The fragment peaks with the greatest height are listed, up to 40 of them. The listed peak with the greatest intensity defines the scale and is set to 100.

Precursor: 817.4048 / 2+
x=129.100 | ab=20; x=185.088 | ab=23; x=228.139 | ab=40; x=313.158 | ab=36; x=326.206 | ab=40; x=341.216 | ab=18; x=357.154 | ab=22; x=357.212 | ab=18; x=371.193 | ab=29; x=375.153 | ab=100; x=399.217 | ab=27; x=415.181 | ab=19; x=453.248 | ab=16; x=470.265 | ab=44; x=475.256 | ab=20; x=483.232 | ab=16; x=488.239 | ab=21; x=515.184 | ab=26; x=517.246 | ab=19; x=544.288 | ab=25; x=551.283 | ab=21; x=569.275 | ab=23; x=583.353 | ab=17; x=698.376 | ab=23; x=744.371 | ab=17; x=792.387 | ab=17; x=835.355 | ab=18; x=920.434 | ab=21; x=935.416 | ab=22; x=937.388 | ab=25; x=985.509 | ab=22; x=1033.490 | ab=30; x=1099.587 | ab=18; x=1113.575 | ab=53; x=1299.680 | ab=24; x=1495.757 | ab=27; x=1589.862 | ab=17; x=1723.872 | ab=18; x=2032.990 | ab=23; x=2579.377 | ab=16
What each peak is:
375.153 → y4
488.239 → y5
341.216 → b3
470.265 → b4
583.353 → b5
698.376 → b6
1033.490 → b9
371.193 → int. QEI
Top candidate: IVQEIDYGDILPSGD
P(correct): 0.99
Mass error: +4.1 ppm; Source protein: Major histocompatibility complex class I-related protein 1 (MR1, Q95460); Order taken from the database: I1-Q3, Y7-D9, P12-D15

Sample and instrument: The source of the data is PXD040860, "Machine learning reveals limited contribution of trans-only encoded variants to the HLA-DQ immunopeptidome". The sample comes from Homo sapiens. The sample: run type: fraction series; strain: IHW09043; material: HLA-homozygous B lymphoblastoid cells; medium: RPMI with 15% fetal bovine serum and sodium pyruvate; extract: HLA-DQ-bound peptides (SPVL3 antibody affinity eluate); fraction: RP-HPLC fraction 23. No protease digestion was performed before the peptides were measured. Mass spectrometer used: TripleTOF 5600.